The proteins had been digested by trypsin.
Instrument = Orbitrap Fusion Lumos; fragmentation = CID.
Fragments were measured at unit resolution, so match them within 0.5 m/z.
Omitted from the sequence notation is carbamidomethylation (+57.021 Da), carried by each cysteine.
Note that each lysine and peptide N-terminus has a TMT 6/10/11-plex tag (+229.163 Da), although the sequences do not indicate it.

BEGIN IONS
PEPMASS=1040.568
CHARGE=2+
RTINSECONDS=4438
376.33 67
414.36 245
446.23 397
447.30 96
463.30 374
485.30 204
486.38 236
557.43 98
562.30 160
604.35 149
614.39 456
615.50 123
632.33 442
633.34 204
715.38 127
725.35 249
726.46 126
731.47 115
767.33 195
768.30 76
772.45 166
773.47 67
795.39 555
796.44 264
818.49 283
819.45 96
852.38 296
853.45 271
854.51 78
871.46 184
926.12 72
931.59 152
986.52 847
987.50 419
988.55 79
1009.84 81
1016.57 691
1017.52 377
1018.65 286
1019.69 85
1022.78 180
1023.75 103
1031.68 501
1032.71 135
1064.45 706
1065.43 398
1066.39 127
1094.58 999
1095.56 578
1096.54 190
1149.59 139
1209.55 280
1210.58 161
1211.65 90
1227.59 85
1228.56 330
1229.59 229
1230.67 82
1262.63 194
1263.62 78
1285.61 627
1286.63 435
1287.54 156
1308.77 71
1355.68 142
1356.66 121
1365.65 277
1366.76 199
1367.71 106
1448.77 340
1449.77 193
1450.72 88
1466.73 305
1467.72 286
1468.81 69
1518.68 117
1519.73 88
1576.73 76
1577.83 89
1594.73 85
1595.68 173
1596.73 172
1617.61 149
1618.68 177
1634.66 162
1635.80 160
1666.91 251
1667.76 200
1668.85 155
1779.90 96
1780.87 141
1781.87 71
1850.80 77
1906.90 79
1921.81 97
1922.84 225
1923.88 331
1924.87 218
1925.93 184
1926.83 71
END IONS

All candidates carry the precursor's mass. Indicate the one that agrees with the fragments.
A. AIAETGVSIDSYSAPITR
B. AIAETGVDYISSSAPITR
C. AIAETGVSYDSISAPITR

Best fit: B
b and y ions matched in the spectrum: 17 for A, 23 for B and 16 for C.

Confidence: 0.90
Peak labels: 414.36 [b(2)], 485.30 [b(3)], 486.38 [y(4)], 557.43 [y(5)], 614.39 [b(4)], 615.50 [b(4) 13C], 715.38 [b(5)], 731.47 [y(7)], 772.45 [b(6)], 773.47 [b(6) 13C], 818.49 [y(8)], 819.45 [y(8) 13C], 871.46 [b(7)], 931.59 [y(9)], 986.52 [b(8)], 987.50 [b(8) 13C], 1031.68 [precursor-H2O++], 1094.58 [y(10)], 1095.56 [y(10) 13C], 1149.59 [b(9)], 1209.55 [y(11)], 1210.58 [y(11) 13C], 1262.63 [b(10)], 1263.62 [b(10) 13C], 1308.77 [y(12)], 1365.65 [y(13)], 1366.76 [y(13) 13C], 1466.73 [y(14)], 1467.72 [y(14) 13C], 1576.73 [b(14)-H2O], 1594.73 [b(14)], 1595.68 [y(15)], 1596.73 [y(15) 13C], 1666.91 [y(16)], 1667.76 [y(16) 13C], 1779.90 [y(17)]